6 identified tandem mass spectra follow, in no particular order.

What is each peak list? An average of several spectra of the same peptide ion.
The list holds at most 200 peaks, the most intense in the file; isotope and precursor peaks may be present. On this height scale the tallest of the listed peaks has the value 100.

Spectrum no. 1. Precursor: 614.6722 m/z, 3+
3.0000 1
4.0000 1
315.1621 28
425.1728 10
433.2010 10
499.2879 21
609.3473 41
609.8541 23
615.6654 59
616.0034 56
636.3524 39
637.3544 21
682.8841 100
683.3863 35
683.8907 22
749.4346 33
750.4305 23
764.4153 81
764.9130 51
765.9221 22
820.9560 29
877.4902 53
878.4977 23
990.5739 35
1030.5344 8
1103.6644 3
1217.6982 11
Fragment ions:
499.29 → y4
636.35 → y5 +H
749.43 → y6 +I
877.49 → y7 +Q
990.57 → y8 +L
1103.66 → y9 +L
1217.70 → y10 +N
609.35 → y10++
682.88 → y11++ +F
764.42 → y12++ +Y
820.96 → y13++ +I
315.16 → b3 +SNI
425.17 → YFN internal
609.85 → y10++ isotope
637.35 → y5 isotope
683.39 → y11++ isotope
683.89 → y11++ 2nd isotope
750.43 → y6 isotope
764.91 → y12++ isotope
878.50 → y7 isotope
Candidates, best first:
- SNIYFNLLQIHLNPR - confident
Bond coverage: 10 of 14

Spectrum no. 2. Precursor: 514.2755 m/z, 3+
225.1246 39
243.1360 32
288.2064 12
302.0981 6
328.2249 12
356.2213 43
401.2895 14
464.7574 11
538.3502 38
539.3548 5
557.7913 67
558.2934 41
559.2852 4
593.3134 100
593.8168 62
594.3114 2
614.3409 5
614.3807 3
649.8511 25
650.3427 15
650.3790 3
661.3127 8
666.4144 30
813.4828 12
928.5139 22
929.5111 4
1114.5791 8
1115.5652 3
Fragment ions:
288.21 → y2 +LR
401.29 → y3 +I
538.35 → y4 +H
666.41 → y5 +Q
813.48 → y6 +F
928.51 → y7 +D
464.76 → y7++
1114.58 → y9 +GE
557.79 → y9++
593.31 → y10++ +A
649.85 → y11++ +I
243.14 → b2 +(ac)-SL
356.22 → b3 +I
225.12 → b2-H2O
328.22 → a3
302.10 → GED internal
539.35 → y4 isotope
558.29 → y9++ isotope
593.82 → y10++ isotope
594.31 → y10++ 2nd isotope
650.34 → y11++ isotope
929.51 → y7 isotope
1115.57 → y9 isotope
Candidates, best first:
- (ac)-SLIAGEDFQHILR - confident
Bond coverage: 9 of 12

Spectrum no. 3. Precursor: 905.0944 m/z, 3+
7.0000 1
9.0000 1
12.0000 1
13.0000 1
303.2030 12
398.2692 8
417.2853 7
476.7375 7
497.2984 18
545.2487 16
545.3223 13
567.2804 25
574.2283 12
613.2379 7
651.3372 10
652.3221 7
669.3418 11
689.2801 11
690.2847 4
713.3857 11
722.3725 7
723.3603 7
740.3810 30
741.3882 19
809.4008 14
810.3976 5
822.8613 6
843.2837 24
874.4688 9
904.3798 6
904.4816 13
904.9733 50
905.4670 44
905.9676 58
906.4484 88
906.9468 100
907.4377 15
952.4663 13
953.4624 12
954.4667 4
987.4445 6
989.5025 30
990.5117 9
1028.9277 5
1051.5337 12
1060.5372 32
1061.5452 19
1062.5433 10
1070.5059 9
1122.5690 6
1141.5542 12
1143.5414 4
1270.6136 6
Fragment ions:
303.20 → y3 +VGK
545.32 → y5 +EI
874.47 → y8 +DTL
989.50 → y9 +D
1060.54 → y10 +A
987.44 → y19++
497.30 → b5
669.34 → b7 +GD
740.38 → b8 +A
952.47 → b10 +PD
1051.53 → b11 +V
1122.57 → b12 +A
398.27 → y4-H2O
822.86 → y16-H2O++
651.34 → b7-H2O
652.32 → b7-NH3
722.37 → b8-H2O
723.36 → b8-NH3
613.24 → PDVADD internal
741.39 → b8 isotope
953.46 → b10 isotope
954.47 → b10 2nd isotope
990.51 → y9 isotope
1061.55 → y10 isotope
1062.54 → y10 2nd isotope
Candidates, best first:
- QALLAGDAPDVADDDDAADDTLEIVGK - fairly confident
Bond coverage: 11 of 26

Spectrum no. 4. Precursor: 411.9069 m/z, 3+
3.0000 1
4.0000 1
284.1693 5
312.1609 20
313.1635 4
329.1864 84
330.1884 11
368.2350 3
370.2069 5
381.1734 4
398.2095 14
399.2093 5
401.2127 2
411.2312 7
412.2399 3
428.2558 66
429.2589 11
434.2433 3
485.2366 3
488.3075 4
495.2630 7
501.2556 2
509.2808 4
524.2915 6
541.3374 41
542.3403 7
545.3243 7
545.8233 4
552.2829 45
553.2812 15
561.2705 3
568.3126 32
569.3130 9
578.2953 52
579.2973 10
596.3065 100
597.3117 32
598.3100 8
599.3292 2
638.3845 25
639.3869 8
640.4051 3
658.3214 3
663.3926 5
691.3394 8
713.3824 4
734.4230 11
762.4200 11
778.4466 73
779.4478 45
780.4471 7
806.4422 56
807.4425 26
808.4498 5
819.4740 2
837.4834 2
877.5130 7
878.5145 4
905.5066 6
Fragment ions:
329.19 → y3 +PGR
428.26 → y4 +V
541.34 → y5 +I
638.38 → y6 +P
545.32 → y10++
398.21 → b4
495.26 → b5 +P
596.31 → b6 +T
806.44 → b8 +PI
905.51 → b9 +V
312.16 → y3-NH3
578.30 → b6-H2O
568.31 → a6
778.45 → a8
877.51 → a9
313.16 → y3-NH3 isotope
330.19 → y3 isotope
399.21 → b4 isotope
429.26 → y4 isotope
542.34 → y5 isotope
545.82 → y10++ isotope
569.31 → a6 isotope
579.30 → b6-H2O isotope
597.31 → b6 isotope
598.31 → b6 2nd isotope
639.39 → y6 isotope
779.45 → a8 isotope
780.45 → a8 2nd isotope
807.44 → b8 isotope
808.45 → b8 2nd isotope
878.51 → a9 isotope
Candidates, best first:
- SGPRPTPIVPGR - confident
Bond coverage: 7 of 11

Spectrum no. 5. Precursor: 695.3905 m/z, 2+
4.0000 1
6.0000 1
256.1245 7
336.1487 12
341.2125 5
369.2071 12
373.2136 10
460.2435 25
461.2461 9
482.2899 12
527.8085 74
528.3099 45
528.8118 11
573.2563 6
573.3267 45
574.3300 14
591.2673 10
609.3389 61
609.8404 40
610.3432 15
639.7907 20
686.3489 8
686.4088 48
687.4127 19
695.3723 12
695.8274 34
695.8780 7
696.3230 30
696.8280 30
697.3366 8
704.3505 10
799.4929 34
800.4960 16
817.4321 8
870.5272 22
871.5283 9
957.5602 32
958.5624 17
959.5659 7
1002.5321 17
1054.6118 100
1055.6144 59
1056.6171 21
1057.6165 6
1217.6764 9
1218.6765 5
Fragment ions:
373.21 → y3 +PTR
460.24 → y4 +S
573.33 → y5 +L
686.41 → y6 +I
799.49 → y7 +L
870.53 → y8 +A
957.56 → y9 +S
1054.61 → y10 +P
527.81 → y10++
1217.68 → y11 +Y
609.34 → y11++
336.15 → b3 +TAY
591.27 → b6 +PSA
704.35 → b7 +L
817.43 → b8 +I
573.26 → b6-H2O
695.37 → prec++
256.12 → PSA internal
369.21 → PSAL internal
482.29 → PSALI internal
461.25 → y4 isotope
528.31 → y10++ isotope
528.81 → y10++ 2nd isotope
574.33 → y5 isotope
609.84 → y11++ isotope
610.34 → y11++ 2nd isotope
687.41 → y6 isotope
695.88 → prec++ isotope
800.50 → y7 isotope
871.53 → y8 isotope
958.56 → y9 isotope
959.57 → y9 2nd isotope
1055.61 → y10 isotope
1056.62 → y10 2nd isotope
1057.62 → y10 3rd isotope
1218.68 → y11 isotope
Candidates, best first:
- TAYPSALILSPTR - confident
Bond coverage: 9 of 12

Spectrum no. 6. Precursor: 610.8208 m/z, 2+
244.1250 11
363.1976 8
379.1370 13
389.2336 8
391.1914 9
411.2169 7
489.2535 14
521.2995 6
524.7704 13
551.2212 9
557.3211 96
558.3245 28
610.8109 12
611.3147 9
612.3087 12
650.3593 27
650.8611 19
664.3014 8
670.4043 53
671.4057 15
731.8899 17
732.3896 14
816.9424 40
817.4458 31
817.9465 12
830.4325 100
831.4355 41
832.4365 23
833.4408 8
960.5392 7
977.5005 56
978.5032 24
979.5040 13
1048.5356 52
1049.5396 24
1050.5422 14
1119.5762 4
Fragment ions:
389.23 → y3 +LEK
557.32 → y5 +PA
670.40 → y6 +I
830.43 → y7 +C(cam)
977.50 → y8 +F
489.25 → y8++
1048.54 → y9 +A
524.77 → y9++
1119.58 → y10 +A
244.13 → b3 +TAA
391.19 → b4 +F
551.22 → b5 +C(cam)
664.30 → b6 +I
363.20 → a4
610.81 → prec++
379.14 → AFC(cam) internal
411.22 → PALE internal
558.32 → y5 isotope
611.31 → prec++ isotope
671.41 → y6 isotope
831.44 → y7 isotope
832.44 → y7 2nd isotope
833.44 → y7 3rd isotope
978.50 → y8 isotope
979.50 → y8 2nd isotope
1049.54 → y9 isotope
1050.54 → y9 2nd isotope
Candidates, best first:
- TAAFC(cam)IPALEK - confident
Bond coverage: 7 of 10

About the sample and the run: The material is from Zea mays. Ions fragmented via CID.